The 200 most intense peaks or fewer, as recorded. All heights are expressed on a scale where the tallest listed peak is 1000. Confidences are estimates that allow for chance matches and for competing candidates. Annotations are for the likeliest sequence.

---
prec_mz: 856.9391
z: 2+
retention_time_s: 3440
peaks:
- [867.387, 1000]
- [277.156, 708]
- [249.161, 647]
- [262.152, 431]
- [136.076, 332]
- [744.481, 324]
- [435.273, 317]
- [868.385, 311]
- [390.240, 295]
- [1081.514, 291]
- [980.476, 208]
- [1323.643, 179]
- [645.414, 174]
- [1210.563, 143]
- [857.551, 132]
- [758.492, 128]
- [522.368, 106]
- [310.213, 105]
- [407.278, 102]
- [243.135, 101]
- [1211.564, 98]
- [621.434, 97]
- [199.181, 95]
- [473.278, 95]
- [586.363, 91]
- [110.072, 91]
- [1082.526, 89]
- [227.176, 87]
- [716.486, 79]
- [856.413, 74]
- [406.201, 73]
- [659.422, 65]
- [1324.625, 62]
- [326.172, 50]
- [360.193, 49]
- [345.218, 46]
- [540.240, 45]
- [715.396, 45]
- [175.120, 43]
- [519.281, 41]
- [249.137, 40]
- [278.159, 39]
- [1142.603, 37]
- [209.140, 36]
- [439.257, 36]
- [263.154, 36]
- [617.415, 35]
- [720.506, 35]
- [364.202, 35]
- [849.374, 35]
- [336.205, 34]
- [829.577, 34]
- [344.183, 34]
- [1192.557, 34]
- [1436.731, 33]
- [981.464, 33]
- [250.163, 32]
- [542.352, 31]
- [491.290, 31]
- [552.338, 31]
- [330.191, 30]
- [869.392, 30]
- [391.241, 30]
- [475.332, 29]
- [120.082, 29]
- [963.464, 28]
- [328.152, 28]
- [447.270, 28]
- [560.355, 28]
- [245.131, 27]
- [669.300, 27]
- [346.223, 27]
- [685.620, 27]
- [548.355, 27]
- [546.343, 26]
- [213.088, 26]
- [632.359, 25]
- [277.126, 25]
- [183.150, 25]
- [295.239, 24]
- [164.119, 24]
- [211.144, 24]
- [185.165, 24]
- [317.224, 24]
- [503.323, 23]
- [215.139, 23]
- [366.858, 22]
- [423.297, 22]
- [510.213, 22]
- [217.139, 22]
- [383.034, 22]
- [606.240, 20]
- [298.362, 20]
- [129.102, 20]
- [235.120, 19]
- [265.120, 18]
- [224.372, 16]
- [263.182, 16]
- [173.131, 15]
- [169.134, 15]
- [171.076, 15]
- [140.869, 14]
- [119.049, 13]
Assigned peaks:
175.120  y1
262.152  y2
540.240  y4
867.387  y7
980.476  y8
1081.514  y9
1210.563  y10
1323.643  y11
1436.731  y12
277.156  b2
390.240  b3
503.323  b4
849.374  y7-H2O
1192.557  y10-H2O
249.161  a2
475.332  a4
183.150  int LP-CO
199.181  int LI-CO
211.144  int LP
215.139  int TL
227.176  int LI
243.135  int LE
326.172  int LET-H2O
328.152  int PTE
344.183  int LET
606.240  int PTEYD
136.076  Imm-Y
250.163  a2 isotope
263.154  y2 isotope
278.159  b2 isotope
391.241  b3 isotope
868.385  y7 isotope
869.392  y7 2nd isotope
1082.526  y9 isotope
1211.564  y10 isotope
Candidate peptides:
- YLILETLPTEYDSR, 99%
PTMs: none
Elemental formula: C78H121N17O26
Calculated monoisotopic mass: 1711.8669 Da
Precursor mass error: -1.9 ppm
Explained intensity: 62%
Source protein: 26S proteasome regulatory subunit 6A (PSMC3, P17980)
Species: Homo sapiens
Stretches of unproven order: Y1-L2, P8-E10, Y11-D12

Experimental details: The sample originates from Homo sapiens. Which fragmentation method? HCD.